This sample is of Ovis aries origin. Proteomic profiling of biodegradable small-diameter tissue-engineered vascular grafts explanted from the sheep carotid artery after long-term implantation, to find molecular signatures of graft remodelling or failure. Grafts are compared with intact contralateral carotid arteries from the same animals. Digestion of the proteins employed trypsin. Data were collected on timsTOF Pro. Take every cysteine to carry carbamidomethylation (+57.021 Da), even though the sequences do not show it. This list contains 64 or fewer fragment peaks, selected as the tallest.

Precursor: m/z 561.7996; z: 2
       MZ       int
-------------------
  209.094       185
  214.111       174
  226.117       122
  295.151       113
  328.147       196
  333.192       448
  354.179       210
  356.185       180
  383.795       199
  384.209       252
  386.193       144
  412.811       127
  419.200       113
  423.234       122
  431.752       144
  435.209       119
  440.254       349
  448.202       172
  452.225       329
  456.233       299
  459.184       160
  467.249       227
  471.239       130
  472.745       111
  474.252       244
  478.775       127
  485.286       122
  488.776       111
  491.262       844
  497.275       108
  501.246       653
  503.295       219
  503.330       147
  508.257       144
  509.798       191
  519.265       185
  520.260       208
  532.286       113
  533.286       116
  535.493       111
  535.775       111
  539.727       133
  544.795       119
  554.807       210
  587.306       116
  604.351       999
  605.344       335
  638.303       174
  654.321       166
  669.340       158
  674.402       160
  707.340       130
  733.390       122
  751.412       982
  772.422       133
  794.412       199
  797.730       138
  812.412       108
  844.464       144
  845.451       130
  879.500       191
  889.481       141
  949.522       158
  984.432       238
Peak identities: y2+ 333.19; y4+ 491.26; y5+ 604.35; y6+ 751.41; y7+ 879.50; y7++ 440.25; y8++ 497.28; b4+ 519.27; y6-H2O+ 733.39; y7-NH3++ 431.75; b3-H2O+ 354.18; b4-H2O+ 501.25; NKFL internal 503.30
Likeliest peptide: (+42.01)-SNKFLGTWK (0.99)
Modifications: acetylation on the N-terminus | Mass error: -2.0 ppm | Explained intensity: 40% | Bond coverage: 6 of 8 | Protein: Peripheral myelin protein 2 (PMP2, A0AC11C017) | Protein positions: 2-10 | Taxon: Ovis aries | Precursor neutral mass: 1121.585 Da | Order not fixed by the main ion series: G6-T7, W8-K9